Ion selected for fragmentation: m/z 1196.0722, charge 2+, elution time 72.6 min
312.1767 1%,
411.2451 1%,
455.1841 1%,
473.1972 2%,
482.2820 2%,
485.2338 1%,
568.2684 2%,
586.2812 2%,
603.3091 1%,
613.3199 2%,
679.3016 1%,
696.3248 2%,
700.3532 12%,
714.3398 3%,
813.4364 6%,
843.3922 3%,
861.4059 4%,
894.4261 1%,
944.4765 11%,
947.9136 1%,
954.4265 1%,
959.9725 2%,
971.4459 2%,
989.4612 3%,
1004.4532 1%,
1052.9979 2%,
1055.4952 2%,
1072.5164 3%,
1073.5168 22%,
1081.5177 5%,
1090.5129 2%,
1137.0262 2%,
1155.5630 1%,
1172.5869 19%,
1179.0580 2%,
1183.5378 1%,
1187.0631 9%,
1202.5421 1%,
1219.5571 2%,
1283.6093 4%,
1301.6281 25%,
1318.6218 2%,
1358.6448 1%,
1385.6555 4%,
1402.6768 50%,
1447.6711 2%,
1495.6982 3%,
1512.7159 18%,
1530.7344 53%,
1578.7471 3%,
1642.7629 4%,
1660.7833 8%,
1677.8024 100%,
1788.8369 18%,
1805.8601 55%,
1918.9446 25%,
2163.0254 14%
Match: TQGGELQFQTEVEMISMAVHR (prob. 0.99)
Modifications: none
Formula: C101H163N29O34S2
Theoretical neutral mass: 2390.1359 Da
Share of listed intensity explained: 92%
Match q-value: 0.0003
Stretches of unproven order: T1-Q2, G4-E5, H20-R21
Peak annotations:
312.1767 y2
411.2451 y3
455.1841 b5-H2O
473.1972 b5
482.2820 y4
568.2684 b6-H2O
586.2812 b6
613.3199 y5
696.3248 b7-H2O
700.3532 y6
714.3398 b7
813.4364 y7
843.3922 b8-H2O
861.4059 b8
894.4261 y15-H2O++
944.4765 y8
959.9725 y16++
971.4459 b9-H2O
989.4612 b9
1052.9979 y18++
1073.5168 y9
1081.5177 y19++
1090.5129 b10
1137.0262 y20-NH3++
1155.5630 y10-NH3
1172.5869 y10
1187.0631 precursor-H2O++
1219.5571 b11
1283.6093 y11-H2O
1301.6281 y11
1318.6218 b12
1385.6555 y12-NH3
1402.6768 y12
1447.6711 b13
1512.7159 y13-H2O
1530.7344 y13
1660.7833 y14-NH3
1677.8024 y14
1788.8369 y15-NH3
1805.8601 y15
1918.9446 y16

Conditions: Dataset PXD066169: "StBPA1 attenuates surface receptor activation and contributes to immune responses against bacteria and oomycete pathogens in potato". The sample originates from Solanum tuberosum. Experimental condition: material: recombinant protein (GST-StBPA) in vitro kinase reaction; treatment: MBP-StBAK1 kinase domain. The protease here was trypsin. Acquisition was done on Q Exactive.